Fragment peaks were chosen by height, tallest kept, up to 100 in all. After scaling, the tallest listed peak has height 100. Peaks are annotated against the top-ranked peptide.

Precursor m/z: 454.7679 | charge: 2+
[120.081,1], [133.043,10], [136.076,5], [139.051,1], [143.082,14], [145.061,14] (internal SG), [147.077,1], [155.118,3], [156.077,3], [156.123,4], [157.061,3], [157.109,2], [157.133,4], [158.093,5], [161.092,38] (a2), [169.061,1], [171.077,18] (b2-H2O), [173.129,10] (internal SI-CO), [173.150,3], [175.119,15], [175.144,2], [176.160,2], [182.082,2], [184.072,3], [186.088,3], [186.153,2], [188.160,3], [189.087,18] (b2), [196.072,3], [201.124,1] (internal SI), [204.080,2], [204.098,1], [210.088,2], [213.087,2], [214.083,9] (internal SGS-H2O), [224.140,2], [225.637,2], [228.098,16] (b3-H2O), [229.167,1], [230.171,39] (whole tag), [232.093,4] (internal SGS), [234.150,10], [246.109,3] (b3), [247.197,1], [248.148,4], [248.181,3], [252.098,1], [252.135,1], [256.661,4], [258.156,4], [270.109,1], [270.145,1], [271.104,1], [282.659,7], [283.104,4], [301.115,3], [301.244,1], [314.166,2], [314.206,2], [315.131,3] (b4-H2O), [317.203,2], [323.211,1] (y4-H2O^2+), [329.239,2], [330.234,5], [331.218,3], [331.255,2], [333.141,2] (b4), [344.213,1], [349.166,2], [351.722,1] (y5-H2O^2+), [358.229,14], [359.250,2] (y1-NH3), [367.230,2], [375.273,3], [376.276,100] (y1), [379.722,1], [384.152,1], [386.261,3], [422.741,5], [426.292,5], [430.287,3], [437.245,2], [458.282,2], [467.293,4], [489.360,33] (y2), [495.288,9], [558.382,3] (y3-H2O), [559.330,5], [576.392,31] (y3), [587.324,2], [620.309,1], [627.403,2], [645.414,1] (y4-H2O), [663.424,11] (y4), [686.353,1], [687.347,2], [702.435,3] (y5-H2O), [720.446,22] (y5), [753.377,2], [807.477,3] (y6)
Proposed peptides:
* TSGSSIK[TMT6plex] - high, 99%
Formula: C35[13C]4H70N9[15N]O14; Precursor error: +3.8 ppm; Measured neutral mass: 907.521 Da; Order not shown by the fragments: none

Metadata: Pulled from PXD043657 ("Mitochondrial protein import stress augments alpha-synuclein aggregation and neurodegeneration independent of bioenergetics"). The sample originates from Mus musculus. Sample details: material: spinal cord, Triton X-100 insoluble fraction; extract: 0.5% Triton X-100 insoluble fraction. Enzymatic digestion was performed using trypsin. Instrument of acquisition: Orbitrap Fusion Lumos.